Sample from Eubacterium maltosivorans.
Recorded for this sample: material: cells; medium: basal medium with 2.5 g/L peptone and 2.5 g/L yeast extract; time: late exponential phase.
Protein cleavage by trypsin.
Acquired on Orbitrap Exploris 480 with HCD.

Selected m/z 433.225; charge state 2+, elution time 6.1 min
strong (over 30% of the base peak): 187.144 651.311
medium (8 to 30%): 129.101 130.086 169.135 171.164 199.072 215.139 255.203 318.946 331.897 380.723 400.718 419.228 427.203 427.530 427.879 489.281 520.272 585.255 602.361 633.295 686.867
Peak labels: [(419.228, "y4"), (520.272, "y5 +T"), (651.311, "y6 +M"), (215.139, "b2 +TL"), (129.101, "y1-H2O"), (130.086, "y1-NH3"), (633.295, "y6-H2O"), (187.144, "a2")]
Likeliest peptide: TLMTNASK (90%)
Mods: none
Formula: C35H64N10O13S
Calculated mass: 864.4375 Da